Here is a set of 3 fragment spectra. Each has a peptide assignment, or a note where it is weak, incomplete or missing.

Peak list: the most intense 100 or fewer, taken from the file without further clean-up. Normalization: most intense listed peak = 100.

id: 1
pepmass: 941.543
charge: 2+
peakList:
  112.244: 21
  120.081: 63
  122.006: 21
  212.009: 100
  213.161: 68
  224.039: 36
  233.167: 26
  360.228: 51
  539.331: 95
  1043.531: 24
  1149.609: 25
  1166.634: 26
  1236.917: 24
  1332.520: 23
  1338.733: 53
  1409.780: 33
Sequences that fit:
#1 VLFIATANN(deam)LATIPGPLR	45%
#2 VLFIATAN(deam)NLATIPGPLR	35%
Neutral mass: 1881.071 Da
Fragment annotation, taking the likeliest candidate: 539.331 y5, 213.161 b2, 120.081 imm F, 1338.733 y13, 360.228 b3, 1409.780 y14, 1166.634 y11, 1149.609 y11-NH3

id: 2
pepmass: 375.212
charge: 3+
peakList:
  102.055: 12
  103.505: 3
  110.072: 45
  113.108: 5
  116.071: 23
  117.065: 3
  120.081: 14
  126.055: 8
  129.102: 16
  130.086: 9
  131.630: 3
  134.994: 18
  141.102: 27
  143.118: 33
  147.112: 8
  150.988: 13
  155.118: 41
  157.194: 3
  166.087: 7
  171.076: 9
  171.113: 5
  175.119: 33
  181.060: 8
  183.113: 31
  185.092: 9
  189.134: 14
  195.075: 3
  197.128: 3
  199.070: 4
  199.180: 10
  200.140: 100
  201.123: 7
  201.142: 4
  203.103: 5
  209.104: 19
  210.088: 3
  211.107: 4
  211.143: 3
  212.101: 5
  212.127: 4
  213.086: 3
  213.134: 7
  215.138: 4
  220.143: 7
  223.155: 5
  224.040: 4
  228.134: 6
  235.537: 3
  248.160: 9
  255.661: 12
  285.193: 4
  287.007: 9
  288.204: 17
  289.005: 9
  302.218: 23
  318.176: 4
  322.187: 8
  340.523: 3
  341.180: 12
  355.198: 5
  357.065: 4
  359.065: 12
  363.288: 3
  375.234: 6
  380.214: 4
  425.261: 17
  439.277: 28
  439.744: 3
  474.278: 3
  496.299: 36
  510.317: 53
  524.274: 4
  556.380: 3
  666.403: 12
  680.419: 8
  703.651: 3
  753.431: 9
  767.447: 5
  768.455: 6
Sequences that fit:
#1 NIESGIAHIR(me)	70%
#2 NIE(me)SGIAHIR	15%
Neutral mass: 1122.614 Da
Fragment annotation, taking the likeliest candidate: 200.140 a2, 510.317 y4, 110.072 imm H, 439.277 y3, 302.218 y2, 189.134 y1, 102.055 imm E, 255.661 y4++, 680.419 y6, 322.187 internal IAH, 220.143 y3++, 228.134 b2, 767.447 y7, 285.193 y2-NH3, 201.142 a2 13C, 211.107 b2-NH3, 439.744 y8-H2O++

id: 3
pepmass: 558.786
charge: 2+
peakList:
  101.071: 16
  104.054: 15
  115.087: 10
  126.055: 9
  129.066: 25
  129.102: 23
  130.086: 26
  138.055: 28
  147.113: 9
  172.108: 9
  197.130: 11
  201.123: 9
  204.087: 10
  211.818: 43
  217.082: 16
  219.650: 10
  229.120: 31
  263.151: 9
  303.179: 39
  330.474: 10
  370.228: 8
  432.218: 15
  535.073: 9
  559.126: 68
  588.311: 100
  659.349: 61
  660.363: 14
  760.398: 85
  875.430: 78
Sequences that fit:
#1 GALDTAGVENR(me)	55%
#2 GALDTAGVE(me)NR	35%
Neutral mass: 1115.557 Da
Fragment annotation, taking the likeliest candidate: 588.311 y5, 760.398 y7, 875.430 y8, 659.349 y6, 303.179 y2, 229.120 internal LD, 129.066 b2, 217.082 internal DT, 101.071 a2, 432.218 y3, 201.123 internal LD-CO, 172.108 y1-NH3

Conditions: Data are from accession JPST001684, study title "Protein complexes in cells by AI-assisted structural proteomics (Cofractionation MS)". Origin (species): Bacillus subtilis subsp. subtilis str. 168. Digested with trypsin. Measured on Q Exactive.